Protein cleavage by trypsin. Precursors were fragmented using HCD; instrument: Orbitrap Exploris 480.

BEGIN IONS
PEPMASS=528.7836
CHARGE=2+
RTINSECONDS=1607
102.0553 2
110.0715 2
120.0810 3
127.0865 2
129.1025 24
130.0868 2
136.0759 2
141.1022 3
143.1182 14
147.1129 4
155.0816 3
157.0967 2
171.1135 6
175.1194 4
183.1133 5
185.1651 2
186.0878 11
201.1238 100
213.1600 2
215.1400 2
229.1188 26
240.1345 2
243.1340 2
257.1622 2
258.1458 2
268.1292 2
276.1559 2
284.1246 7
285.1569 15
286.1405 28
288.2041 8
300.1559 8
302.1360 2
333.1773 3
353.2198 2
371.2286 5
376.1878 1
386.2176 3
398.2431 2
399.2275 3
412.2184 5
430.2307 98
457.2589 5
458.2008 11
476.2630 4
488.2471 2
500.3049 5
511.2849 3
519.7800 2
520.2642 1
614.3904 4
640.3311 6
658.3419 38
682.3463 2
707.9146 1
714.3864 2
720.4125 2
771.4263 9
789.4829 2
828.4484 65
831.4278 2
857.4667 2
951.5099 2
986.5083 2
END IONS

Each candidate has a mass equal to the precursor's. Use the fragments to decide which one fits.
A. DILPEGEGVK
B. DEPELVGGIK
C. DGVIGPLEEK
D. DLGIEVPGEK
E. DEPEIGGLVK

D fits best.

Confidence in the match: 99%
Fragment matches: a2 201.1238, y4 430.2307, y8 828.4484, y6 658.3419, b3 286.1405, b2 229.1188, y1-H2O 129.1025, LG-CO internal 143.1182, y7 771.4263, GIE internal 300.1559, PGE internal 284.1246, LG internal 171.1135, y6-H2O 640.3311, y4-H2O 412.2184, a4 371.2286, y1 147.1129, b4 399.2275, y3 333.1773, y7²⁺ 386.2176, y5-H2O 511.2849, PG internal 155.0816, IE internal 243.1340, y2 276.1559, y1-NH3 130.0868, a3 258.1458, immonium E 102.0553, prec-H2O²⁺ 519.7800, IE-CO internal 215.1400, PG-CO internal 127.0865, b3-H2O 268.1292